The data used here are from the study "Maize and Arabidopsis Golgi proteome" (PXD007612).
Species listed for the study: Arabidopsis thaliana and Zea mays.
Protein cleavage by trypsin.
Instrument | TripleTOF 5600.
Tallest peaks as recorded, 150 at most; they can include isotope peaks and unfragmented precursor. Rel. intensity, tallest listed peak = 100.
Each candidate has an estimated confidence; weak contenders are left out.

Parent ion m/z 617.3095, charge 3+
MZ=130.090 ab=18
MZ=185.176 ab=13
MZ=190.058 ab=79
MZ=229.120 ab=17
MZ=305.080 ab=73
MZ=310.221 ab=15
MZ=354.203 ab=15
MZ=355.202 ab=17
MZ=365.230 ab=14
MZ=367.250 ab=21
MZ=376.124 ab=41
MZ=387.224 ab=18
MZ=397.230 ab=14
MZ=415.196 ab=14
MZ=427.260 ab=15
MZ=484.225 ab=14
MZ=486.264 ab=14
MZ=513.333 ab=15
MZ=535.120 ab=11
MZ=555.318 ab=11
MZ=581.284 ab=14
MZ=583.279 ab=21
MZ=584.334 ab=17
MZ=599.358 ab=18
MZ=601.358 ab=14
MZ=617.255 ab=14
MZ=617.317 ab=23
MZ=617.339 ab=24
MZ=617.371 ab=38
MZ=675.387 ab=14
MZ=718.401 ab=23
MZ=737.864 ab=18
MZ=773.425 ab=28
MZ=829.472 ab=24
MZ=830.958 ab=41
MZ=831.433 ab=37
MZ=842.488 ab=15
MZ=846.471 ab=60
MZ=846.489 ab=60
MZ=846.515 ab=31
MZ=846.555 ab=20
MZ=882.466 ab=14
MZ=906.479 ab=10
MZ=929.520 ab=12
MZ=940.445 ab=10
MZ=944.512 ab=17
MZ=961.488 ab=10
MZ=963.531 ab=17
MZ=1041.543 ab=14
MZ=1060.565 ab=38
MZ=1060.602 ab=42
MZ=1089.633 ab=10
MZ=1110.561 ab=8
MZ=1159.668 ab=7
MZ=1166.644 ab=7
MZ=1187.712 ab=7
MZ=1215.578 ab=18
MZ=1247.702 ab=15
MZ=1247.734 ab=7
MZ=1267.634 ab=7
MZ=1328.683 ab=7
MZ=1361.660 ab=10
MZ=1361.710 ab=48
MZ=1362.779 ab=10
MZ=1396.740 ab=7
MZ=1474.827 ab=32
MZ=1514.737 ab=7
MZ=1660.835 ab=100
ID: (+42.01)-M(+15.99)DAIDSVVDPLRDFAK 0.99
PTMs: acetylation on the N-terminus and oxidation on M1
Formula: C80H128N20O28S
Backbone bonds with an ion: 9 of 15
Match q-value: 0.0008
Residues whose order the peaks leave open: D5-S6, P10-D13, F14-K16
What each peak is: 1660.835 = y(15)+, 190.058 = b(1)+, 305.080 = b(2)+, 846.489 = y(7)+, 1361.710 = y(12)+, 376.124 = b(3)+, 830.958 = y(15)++, 1060.565 = y(9)+, 1474.827 = y(13)+, 773.425 = y(14)++, 829.472 = y(7)-NH3+, 617.317 = parent+++, 367.250 = int. PLR, 130.090 = y(1)-NH3+, 229.120 = int. ID, 944.512 = y(8)-NH3+, 365.230 = y(3)+, 961.488 = y(8)+, 940.445 = b(9)-CH4SO+, 1159.668 = y(10)+